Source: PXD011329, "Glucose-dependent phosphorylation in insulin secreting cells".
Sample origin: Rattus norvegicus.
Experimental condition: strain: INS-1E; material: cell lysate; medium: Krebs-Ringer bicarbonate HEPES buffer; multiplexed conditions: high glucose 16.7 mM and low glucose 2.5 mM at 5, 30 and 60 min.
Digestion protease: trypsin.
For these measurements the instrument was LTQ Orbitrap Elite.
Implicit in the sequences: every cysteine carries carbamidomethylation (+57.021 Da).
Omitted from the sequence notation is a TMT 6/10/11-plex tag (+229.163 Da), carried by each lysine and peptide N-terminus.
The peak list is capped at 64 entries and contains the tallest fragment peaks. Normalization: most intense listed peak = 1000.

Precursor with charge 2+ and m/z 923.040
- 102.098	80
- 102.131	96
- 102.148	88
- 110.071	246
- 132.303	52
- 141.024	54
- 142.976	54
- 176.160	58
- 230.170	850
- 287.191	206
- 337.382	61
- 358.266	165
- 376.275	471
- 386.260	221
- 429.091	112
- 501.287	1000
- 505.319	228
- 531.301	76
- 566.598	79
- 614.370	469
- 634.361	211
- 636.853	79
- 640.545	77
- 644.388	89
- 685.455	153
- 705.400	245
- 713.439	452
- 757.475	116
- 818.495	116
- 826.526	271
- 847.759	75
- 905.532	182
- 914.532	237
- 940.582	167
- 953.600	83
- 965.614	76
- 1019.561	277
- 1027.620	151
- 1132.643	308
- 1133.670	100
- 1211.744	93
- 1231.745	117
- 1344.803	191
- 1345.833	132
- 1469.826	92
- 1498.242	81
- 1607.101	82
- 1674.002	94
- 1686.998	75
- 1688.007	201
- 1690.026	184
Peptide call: GVDLVLNSLAEEK (prob. 99%)
PTMs: only the fixed ones; Calculated monoisotopic mass: 1844.0661 Da; Backbone bonds with an ion: 12 of 12; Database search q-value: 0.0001; Protein's organism: Rattus norvegicus; Residues the ladder does not order: none
Matched peaks: 230.170 [whole tag]; 287.191 [b1+]; 358.266 [a2+]; 376.275 [y1+]; 386.260 [b2+]; 501.287 [b3+]; 505.319 [y2+]; 614.370 [b4+]; 634.361 [y3+]; 705.400 [y4+]; 713.439 [b5+]; 818.495 [y5+]; 826.526 [b6+]; 914.532 [p-NH3++]; 940.582 [b7+]; 1019.561 [y7+]; 1132.643 [y8+]; 1344.803 [y10+]; 1469.826 [b12+]